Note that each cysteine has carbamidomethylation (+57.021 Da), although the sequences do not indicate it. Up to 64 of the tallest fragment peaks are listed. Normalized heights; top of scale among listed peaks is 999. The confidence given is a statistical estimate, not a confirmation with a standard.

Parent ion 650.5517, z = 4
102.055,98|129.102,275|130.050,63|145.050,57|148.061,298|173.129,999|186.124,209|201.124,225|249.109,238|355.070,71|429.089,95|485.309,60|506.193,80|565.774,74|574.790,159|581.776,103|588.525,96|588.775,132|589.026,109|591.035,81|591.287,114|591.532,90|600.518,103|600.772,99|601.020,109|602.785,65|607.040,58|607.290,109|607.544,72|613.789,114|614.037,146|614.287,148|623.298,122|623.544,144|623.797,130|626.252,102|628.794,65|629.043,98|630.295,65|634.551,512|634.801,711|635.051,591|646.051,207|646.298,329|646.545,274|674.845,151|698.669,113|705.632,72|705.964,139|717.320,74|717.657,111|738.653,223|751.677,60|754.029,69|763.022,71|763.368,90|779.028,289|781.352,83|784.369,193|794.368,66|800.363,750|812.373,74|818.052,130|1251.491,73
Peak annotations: 148.061 (y1 +E); 249.109 (y2 +T); 506.193 (y4 +PC); 1251.491 (y10); 626.252 (y10++); 705.632 (y17+++); 738.653 (y18+++ +V); 781.352 (y19+++ +K); 800.363 (y20+++ +G); 600.518 (y20++++); 628.794 (y21++++ +L); 201.124 (b2 +SL); 485.309 (b5 +GKV); 674.845 (b12++); 698.669 (b18+++); 784.369 (b20+++ +PC); 818.052 (b21+++ +T); 130.050 (y1-H2O); 173.129 (a2); 634.551 (parent-CH4SO++++); 646.051 (parent-H2O++++); 646.298 (parent-NH3++++); 186.124 (int. GK); 102.055 (immonium E); 600.772 (y20++++ isotope); 601.020 (y20++++ 2nd isotope); 629.043 (y21++++ isotope); 634.801 (parent-CH4SO++++ isotope); 635.051 (parent-CH4SO++++ 2nd isotope); 646.545 (parent-NH3++++ isotope); 705.964 (y17+++ isotope)
Best match: SLGKVGTRCCTKPESERM(ox)PCTE - 90%
Mods: oxidation on M18; Theoretical neutral mass: 2598.1659 Da; Error: +4.5 ppm; Intensity explained: 68%; Backbone bonds with an ion: 9 of 21; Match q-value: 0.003; From protein: Albumin (ALB, P02769); Precursor neutral mass: 2598.178 Da

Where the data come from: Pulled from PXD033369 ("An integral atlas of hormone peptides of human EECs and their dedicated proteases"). The origin of the sample is Homo sapiens. Human ileum-derived organoids with doxycycline-inducible NEUROG3 were differentiated into enteroendocrine cells to study prohormone processing. CRISPR-Cas9 knockouts of hormone-processing proteases (PCSK1, PCSK2, PCSK1/PCSK2, CPE, CPB1 and others) were compared with parental and wild-type sibling clones by peptidomics of intracellular lysates and stimulated secretomes, in technical triplicates. The sample: genotype: wild type. The analysis was done without digesting the sample with a protease. MS instrument: Orbitrap Exploris 480.